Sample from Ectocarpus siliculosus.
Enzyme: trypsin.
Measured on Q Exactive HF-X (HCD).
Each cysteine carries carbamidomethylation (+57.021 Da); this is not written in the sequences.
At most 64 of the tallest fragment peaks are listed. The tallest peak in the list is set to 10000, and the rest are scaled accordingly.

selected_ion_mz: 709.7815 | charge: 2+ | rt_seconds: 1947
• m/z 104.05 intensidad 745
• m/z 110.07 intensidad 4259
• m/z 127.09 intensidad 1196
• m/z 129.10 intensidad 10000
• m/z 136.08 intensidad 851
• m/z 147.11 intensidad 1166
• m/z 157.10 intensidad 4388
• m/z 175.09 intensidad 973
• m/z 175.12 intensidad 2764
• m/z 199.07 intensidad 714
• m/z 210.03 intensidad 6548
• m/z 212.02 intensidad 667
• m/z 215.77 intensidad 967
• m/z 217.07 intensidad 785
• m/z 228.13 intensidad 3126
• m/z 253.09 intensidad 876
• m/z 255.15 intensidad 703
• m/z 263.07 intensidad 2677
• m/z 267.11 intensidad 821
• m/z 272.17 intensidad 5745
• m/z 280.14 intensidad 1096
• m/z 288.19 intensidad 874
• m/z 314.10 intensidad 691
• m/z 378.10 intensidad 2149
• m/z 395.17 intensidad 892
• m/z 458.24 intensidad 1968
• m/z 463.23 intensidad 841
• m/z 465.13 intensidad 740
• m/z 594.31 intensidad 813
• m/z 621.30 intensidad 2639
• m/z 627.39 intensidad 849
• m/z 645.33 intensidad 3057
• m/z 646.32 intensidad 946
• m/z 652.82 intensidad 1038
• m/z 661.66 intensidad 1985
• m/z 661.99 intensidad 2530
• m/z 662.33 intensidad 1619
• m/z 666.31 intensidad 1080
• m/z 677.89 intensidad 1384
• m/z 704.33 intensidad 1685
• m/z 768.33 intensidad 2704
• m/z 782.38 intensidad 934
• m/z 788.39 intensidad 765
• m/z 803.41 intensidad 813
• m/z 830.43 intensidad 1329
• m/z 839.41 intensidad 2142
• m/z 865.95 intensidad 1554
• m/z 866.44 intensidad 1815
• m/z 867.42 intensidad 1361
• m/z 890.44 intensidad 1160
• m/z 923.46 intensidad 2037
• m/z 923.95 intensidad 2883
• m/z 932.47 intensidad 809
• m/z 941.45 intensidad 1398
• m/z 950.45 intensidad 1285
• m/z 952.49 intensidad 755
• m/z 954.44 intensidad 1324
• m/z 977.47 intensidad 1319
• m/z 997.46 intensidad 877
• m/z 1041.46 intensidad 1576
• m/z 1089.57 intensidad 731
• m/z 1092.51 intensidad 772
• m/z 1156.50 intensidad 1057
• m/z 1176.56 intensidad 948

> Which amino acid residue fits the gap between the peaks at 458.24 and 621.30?
Gap 163.06: tyrosine (Y), residue mass 163.06.

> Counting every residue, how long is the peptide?
Number of residues: 12.

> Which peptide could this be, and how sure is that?
M[Oxidation]DDSSVM[Oxidation]YGEPR (confidence 99%)

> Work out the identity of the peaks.
175.12 -> y(1), 272.17 -> y(2), 458.24 -> y(4), 621.30 -> y(5), 768.33 -> y(6), 954.44 -> y(8), 1041.46 -> y(9), 1156.50 -> y(10), 263.07 -> b(2), 378.10 -> b(3), 465.13 -> b(4), 255.15 -> y(2)-NH3, 704.33 -> y(6)-CH4SO, 803.41 -> y(7)-CH4SO, 890.44 -> y(8)-CH4SO, 977.47 -> y(9)-CH4SO, 199.07 -> b(2)-CH4SO, 314.10 -> b(3)-CH4SO, 104.05 -> immonium M, 136.08 -> immonium Y